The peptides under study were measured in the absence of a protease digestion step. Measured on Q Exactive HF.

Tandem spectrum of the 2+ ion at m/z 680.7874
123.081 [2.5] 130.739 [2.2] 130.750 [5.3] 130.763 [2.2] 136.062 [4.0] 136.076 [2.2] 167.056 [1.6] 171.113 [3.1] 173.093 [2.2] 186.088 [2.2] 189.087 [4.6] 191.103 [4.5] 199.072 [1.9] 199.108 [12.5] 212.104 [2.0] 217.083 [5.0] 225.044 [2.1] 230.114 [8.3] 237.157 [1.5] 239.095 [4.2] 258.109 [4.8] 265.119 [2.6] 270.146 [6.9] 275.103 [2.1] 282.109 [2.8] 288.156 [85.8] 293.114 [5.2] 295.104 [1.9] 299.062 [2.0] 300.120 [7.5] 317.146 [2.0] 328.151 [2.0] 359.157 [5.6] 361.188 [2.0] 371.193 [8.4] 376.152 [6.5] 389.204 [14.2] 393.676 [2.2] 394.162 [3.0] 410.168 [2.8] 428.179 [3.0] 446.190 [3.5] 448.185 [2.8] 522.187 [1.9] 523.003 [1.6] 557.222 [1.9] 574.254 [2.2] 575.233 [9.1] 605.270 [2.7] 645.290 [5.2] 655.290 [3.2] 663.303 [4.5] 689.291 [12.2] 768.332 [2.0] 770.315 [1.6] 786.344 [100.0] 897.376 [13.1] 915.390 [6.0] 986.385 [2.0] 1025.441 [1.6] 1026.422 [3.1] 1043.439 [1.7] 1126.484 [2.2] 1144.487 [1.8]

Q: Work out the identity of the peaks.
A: 136.076 [immonium Y], 189.087 [a2], 199.072 [b2-H2O], 212.104 [int(TQ-H2O)], 217.083 [b2], 230.114 [int(TQ)], 258.109 [int(QE)], 293.114 [y2-H2O], 300.120 [b3-H2O], 359.157 [int(TQE)], 393.676 [y7++], 428.179 [b4-H2O], 446.190 [b4], 448.185 [y3], 557.222 [b5-H2O], 575.233 [b5], 605.270 [int(PPGSHE)], 689.291 [y6], 768.332 [y7-H2O], 786.344 [y7], 897.376 [y8-H2O], 915.390 [y8], 1025.441 [y9-H2O], 1026.422 [y9-NH3], 1043.439 [y9], 1126.484 [y10-H2O], 1144.487 [y10]

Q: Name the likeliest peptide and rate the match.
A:
  DTTQEPPGSHEY [almost certain, 99%]

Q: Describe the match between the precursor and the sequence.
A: That is an error of +1.7 ppm, since the calculated m/z is 680.7862.

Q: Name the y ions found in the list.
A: y3, y6, y7, y8, y9 and y10.

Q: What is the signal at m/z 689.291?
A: At m/z 689.291 the ion is y6, which denotes the last 6 residues (PGSHEY), charge 1+.